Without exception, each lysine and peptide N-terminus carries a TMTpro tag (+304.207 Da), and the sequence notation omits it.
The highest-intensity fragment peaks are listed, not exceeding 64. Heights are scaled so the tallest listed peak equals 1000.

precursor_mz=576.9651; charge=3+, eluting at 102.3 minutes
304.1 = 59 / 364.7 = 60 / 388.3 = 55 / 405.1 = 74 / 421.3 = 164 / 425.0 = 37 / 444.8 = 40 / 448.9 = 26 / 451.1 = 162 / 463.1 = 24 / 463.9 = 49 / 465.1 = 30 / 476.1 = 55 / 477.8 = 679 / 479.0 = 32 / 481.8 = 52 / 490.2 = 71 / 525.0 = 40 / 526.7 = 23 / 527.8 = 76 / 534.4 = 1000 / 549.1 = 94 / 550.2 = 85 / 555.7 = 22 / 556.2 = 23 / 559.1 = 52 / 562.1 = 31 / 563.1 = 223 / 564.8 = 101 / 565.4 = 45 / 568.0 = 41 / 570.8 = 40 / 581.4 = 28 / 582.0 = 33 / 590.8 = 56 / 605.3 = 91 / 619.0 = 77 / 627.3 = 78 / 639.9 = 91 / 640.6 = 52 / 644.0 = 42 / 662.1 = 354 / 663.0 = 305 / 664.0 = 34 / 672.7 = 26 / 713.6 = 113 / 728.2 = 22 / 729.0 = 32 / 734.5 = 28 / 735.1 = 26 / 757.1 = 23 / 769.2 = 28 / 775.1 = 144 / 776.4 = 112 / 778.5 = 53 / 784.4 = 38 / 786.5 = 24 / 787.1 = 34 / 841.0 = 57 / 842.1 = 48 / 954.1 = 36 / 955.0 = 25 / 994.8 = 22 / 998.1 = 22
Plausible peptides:
* M[+15.9949]EM[+15.9949]LLLGEATER	near certain, 99%
Chemical formula: C66[13C]7H126N16[15N]2O25S2; Calculated mass: 1727.8758 Da; Backbone bonds with an ion: 8 of 11; Observed mass: 1727.873 Da
Matched peaks: 304.1 -> y2 | 405.1 -> y3 | 421.3 -> b4++ | 444.8 -> y8++ | 476.1 -> y4 | 477.8 -> b5++ | 534.4 -> b6++ | 563.1 -> b2-H2O or b7++ | 605.3 -> y5 | 662.1 -> y6 | 713.6 -> b10++ | 728.2 -> b3 | 775.1 -> y7

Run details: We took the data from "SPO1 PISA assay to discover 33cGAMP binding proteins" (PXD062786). Species: Bacillus phage SPO1. Experimental condition: material: phage-infected cell lysate; extract: soluble protein after heat treatment (PISA); multiplexed conditions: buffer control, 3′3′-cGAMP 200 µM, 3′3′-cGG 200 µM; heat gradient 48–58 °C. Proteolytic enzyme: trypsin. Spectra were recorded on Orbitrap Eclipse using CID fragmentation. The fragment scans are low resolution (about ±0.5 m/z).